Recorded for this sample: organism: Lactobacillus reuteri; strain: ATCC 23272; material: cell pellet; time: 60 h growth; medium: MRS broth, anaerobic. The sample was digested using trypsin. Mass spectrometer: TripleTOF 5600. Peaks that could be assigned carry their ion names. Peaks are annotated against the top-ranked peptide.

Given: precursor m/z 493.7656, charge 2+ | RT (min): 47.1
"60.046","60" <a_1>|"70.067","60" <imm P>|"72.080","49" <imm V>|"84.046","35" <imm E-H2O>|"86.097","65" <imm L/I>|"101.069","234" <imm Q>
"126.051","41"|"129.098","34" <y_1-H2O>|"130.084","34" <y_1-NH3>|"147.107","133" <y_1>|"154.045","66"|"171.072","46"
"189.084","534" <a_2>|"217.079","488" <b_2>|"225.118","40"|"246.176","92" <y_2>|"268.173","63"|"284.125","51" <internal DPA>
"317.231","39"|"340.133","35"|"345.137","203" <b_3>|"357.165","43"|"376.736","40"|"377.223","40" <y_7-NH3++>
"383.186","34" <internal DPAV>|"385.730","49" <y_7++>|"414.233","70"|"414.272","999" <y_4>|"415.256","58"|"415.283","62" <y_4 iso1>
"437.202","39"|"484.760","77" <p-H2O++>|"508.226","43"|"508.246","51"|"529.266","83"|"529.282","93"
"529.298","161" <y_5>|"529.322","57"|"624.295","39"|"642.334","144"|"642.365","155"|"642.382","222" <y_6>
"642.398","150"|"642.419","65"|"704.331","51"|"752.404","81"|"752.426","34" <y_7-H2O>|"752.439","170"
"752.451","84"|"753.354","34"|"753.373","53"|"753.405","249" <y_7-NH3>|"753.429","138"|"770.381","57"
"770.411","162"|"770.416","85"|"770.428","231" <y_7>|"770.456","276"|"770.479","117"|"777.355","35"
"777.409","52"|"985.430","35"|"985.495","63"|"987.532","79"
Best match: SEQLDPAVK - 99%
Molecular formula: C42H71N11O16; Mass error: +8.7 ppm; Explained intensity: 58%; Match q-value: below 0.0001; Protein match: DUF948 domain-containing protein (Lreu_0547, A5VIZ1); Organism: Limosilactobacillus reuteri; Measured neutral mass: 985.517 Da; Residues the ladder does not order: S1-E2, P6-A7